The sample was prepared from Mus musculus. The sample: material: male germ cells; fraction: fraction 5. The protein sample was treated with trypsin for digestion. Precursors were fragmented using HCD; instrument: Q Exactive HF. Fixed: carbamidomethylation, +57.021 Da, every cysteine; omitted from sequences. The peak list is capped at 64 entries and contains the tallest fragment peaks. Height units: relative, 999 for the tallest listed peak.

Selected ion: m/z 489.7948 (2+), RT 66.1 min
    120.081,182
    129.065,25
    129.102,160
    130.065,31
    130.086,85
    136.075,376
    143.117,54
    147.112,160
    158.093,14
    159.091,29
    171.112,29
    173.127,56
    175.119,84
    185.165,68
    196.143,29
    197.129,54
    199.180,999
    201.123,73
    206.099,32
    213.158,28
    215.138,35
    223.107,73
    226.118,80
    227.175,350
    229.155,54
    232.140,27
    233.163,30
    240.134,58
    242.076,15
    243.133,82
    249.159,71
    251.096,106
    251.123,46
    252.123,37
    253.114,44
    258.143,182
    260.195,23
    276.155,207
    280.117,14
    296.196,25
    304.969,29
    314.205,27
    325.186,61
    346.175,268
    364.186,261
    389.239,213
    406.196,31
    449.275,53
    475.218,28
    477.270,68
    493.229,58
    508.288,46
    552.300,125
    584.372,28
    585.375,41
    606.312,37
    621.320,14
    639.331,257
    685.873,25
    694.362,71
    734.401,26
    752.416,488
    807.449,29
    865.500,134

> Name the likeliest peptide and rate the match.
* LLLSYLEK 99%

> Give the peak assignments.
{"y1-H2O": 129.102, "y1-NH3": 130.086, "Imm-Y": 136.075, "y1": 147.112, "internal LS-CO": 173.127, "a2": 199.180, "internal LS": 201.123, "internal LE-CO": 215.138, "b2": 227.175, "internal LE": 243.133, "y2-H2O": 258.143, "y2": 276.155, "internal LLS-H2O": 296.196, "internal LLS": 314.205, "internal LSY-H2O": 346.175, "internal LSY": 364.186, "y3": 389.239, "internal YLE": 406.196, "internal LLSY": 477.270, "internal SYLE": 493.229, "y4": 552.300, "y5-H2O": 621.320, "y5": 639.331, "y6-H2O": 734.401, "y6": 752.416, "y7": 865.500}

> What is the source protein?
Cohesin subunit SA-3 (Stag3, O70576), residues 1040 to 1047.

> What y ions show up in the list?
y1, y2, y3, y4, y5, y6 and y7.